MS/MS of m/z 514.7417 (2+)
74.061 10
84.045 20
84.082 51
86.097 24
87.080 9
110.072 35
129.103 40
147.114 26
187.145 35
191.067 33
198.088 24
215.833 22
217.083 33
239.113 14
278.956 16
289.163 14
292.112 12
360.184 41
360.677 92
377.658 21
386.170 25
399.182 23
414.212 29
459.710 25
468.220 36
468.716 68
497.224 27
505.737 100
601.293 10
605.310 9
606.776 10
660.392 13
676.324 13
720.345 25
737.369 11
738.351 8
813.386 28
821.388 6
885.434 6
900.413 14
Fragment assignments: y2 +DG at 191.067, y3 +T at 292.112, y6 +RID at 676.324, y7 +H at 813.386, y8 +S at 900.413, b6 at 737.369, b2-H2O at 198.088, b5-NH3 at 605.310, b6-NH3 at 720.345, b6-H2O²⁺ at 360.184, b6-NH3²⁺ at 360.677, b7-NH3 at 821.388, b8-H2O²⁺ at 468.220, b8-NH3²⁺ at 468.716, parent-H2O²⁺ at 505.737, DT internal at 217.083, Imm-T at 74.061, Imm-Q-NH3 at 84.045, Imm-L/I at 86.097, Imm-H at 110.072
Peptide candidates: {"QSHRIDTDG": "very high, 99%"}
Modifications: none | Chemical formula: C40H65N15O17 | Theoretical neutral mass: 1027.4683 Da | Intensity explained: 60% | Bond coverage: 5 of 8 | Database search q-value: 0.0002 | Source protein: DnaJ homolog subfamily C member 11 (Dnajc11, Q5U458) | Location: 551-559 | Protein's organism: Mus musculus

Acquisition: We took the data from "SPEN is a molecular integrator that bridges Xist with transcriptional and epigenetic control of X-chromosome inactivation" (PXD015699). Sampled organism(s): Mus musculus. Sample conditions: material: nuclear extract; extract: GFP-trap immunoprecipitate. Digestion enzyme: trypsin. Acquisition: HCD on Q Exactive HF-X.